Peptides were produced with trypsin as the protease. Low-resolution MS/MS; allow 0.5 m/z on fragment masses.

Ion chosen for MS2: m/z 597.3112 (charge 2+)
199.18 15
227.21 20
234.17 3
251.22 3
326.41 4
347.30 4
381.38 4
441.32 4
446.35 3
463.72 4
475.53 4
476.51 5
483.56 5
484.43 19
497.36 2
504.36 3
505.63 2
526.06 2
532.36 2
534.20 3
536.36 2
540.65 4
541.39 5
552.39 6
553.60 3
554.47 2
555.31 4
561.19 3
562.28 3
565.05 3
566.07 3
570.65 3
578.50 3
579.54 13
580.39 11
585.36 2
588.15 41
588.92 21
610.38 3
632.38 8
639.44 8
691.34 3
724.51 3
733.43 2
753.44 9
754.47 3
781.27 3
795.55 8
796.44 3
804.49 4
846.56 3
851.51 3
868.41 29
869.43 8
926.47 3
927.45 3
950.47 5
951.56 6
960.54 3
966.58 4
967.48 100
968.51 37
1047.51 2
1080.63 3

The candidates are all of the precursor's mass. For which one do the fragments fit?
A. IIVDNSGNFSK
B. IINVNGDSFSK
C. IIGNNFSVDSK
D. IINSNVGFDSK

IIVDNSGNFSK, listed as A.

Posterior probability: 0.99
Marked peaks:
234.17	y2
381.38	y3
552.39	y5
639.44	y6
753.44	y7
868.41	y8
967.48	y9
484.43	y9++
1080.63	y10
227.21	b2
326.41	b3
441.32	b4
555.31	b5
960.54	b9
1047.51	b10
950.47	y9-NH3
795.55	b8-H2O
199.18	a2
588.15	parent-H2O++
754.47	y7 isotope
869.43	y8 isotope
968.51	y9 isotope